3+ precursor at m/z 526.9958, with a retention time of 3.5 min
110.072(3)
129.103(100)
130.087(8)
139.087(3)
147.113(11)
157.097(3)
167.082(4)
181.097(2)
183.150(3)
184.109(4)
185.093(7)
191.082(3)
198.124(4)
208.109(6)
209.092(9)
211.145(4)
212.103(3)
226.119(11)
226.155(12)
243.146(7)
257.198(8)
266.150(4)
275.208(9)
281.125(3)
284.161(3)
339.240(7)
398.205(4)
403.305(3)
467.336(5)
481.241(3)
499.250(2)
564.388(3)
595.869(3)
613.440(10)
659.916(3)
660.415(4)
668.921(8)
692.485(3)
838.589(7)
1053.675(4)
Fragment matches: 129.103 is y(1)-H2O; 130.087 is y(1)-NH3; 147.113 is y(1); 226.119 is b(2)-NH3; 243.146 is b(2); 257.198 is y(2)-H2O; 266.150 is int PSV-H2O; 275.208 is y(2); 284.161 is int PSV; 339.240 is int KPI; 398.205 is int NPSV; 403.305 is y(3); 467.336 is int KPIK; 499.250 is int PSVNT; 564.388 is int PKPIK; 613.440 is y(5); 659.916 is y(12)-H2O 2+; 660.415 is y(12)-H2O 2+ 13C; 668.921 is y(12) 2+; 692.485 is int PKPIKK; 838.589 is y(7); 1053.675 is y(9)
Likeliest peptide: KNPSVNTPKPIKKK
Reliability: very strong
PTMs: none; Error: +2.4 ppm; Explained intensity: 74%; Bonds covered: 7 of 13; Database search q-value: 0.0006; Protein match: Putative Monoheme cytochrome c (NITMOv2_0733, A0A0K2G8I5); Organism: Nitrospira moscoviensis; Measured neutral mass: 1577.966 Da

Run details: The origin of the sample is Nitrospira moscoviensis. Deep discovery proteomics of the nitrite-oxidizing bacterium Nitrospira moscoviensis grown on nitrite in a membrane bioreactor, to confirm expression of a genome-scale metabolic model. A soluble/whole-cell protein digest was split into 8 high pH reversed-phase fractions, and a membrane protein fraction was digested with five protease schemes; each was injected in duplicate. The protease here was chymotrypsin. The peptides were measured on Q Exactive.